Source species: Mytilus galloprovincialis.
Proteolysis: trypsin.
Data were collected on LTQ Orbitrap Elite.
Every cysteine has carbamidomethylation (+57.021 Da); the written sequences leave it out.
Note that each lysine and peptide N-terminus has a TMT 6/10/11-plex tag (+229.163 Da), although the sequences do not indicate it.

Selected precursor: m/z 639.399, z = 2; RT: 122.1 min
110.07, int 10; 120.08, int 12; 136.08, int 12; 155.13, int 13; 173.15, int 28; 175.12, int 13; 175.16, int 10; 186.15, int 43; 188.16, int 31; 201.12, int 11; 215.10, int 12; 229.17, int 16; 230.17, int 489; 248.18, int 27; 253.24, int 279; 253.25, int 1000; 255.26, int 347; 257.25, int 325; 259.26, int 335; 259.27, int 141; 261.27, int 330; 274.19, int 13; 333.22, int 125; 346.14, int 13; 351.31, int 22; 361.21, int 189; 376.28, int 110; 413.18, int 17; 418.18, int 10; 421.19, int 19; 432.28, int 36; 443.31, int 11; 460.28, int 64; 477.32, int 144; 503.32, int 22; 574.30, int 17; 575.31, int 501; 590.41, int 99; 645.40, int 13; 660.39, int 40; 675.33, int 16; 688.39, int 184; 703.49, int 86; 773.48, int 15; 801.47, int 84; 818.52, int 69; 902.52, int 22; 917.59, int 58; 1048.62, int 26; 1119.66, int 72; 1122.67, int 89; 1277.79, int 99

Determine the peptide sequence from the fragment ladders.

A neutral mass of 1276.783 Da follows from the precursor at m/z 639.399 with charge 2+.

Reading from the C-terminal end, the y series starts at water plus a proton (19.018):
y1 376.28: +357.26 = K(+229.16)
y2 477.32: +101.04 = T
y3 590.41: +113.09 = L/I
y4 703.49: +113.08 = L/I
y5 818.52: +115.03 = D
y6 917.59: +99.07 = V
Going from the last y ion to the whole peptide (MH+): 360.20 = M with the terminal +229.16

b ions: N-terminus first, starting mass one proton (1.007):
b1 361.21: +360.20 = M with the terminal +229.16
b2 460.28: +99.07 = V
b3 575.31: +115.03 = D
b4 688.39: +113.08 = L/I
b5 801.47: +113.08 = L/I
b6 902.52: +101.05 = T
Difference between MH+ less water and the last b ion: 357.26 = K(+229.16)

MVDIITK matches; calculated mass 1276.783 Da. These steps cannot tell L from I.

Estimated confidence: 0.99
Peak assignments:
- cleaved tag, 230.17
- a1, 333.22
- b1, 361.21
- y1, 376.28
- a2, 432.28
- b2, 460.28
- y2, 477.32
- b3, 575.31
- y3, 590.41
- a4, 660.39
- b4, 688.39
- y4, 703.49
- a5, 773.48
- b5, 801.47
- y5, 818.52
- b6, 902.52
- y6, 917.59
- parent, 1277.79